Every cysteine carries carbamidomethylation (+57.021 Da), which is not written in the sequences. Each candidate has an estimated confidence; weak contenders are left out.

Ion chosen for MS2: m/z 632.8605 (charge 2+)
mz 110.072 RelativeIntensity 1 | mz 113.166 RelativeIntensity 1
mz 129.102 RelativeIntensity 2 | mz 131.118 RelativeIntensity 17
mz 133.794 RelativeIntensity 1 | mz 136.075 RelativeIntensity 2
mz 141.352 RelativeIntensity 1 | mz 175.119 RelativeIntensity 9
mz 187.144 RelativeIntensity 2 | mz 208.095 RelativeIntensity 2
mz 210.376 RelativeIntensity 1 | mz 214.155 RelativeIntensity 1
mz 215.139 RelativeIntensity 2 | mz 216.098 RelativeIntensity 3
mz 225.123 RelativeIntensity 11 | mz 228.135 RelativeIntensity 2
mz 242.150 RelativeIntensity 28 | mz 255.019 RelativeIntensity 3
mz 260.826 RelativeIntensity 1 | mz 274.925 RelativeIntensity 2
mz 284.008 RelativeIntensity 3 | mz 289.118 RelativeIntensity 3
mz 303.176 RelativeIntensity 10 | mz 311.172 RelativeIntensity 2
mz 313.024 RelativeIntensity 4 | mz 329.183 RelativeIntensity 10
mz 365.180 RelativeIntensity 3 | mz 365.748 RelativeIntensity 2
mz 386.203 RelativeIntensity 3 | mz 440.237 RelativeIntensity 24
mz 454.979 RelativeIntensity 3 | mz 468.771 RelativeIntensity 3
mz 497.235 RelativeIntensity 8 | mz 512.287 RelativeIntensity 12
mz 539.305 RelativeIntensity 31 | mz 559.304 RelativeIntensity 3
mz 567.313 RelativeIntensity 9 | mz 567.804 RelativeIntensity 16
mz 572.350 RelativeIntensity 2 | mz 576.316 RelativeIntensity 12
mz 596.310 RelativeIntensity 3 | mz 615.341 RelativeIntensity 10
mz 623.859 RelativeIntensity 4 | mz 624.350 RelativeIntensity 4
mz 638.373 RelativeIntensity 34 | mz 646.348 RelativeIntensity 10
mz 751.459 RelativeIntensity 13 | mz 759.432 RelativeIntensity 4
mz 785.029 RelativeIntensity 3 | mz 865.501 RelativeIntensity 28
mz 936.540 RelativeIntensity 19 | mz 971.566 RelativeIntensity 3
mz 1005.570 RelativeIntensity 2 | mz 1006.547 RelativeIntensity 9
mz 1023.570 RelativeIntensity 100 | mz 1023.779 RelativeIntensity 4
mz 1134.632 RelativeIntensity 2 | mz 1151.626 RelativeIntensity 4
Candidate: IQSANLVVHQR
Conf.: 99%
Mods: none; Calculated monoisotopic mass: 1263.7048 Da; Share of listed intensity explained: 80%; Observed mass: 1263.706 Da; Stretches of unproven order: none
Fragment annotation:
1023.570 → y(9)+
638.373 → y(5)+
539.305 → y(4)+
242.150 → b(2)+
865.501 → y(7)+
440.237 → y(3)+
936.540 → y(8)+
567.804 → y(10)-NH3++
751.459 → y(6)+
576.316 → y(10)++
512.287 → y(9)++
225.123 → b(2)-NH3+
303.176 → y(2)+
329.183 → b(3)+
175.119 → y(1)+
1006.547 → y(9)-NH3+
567.313 → y(10)-H2O++
497.235 → b(5)-NH3+
624.350 → prec-NH3++
1151.626 → y(10)+
623.859 → prec-H2O++
386.203 → int SANL
216.098 → int QS
468.771 → y(8)++
311.172 → b(3)-H2O+
228.135 → int NL
214.155 → a(2)+
110.072 → imm H

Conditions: The biological material was derived from Homo sapiens. These are HCD spectra.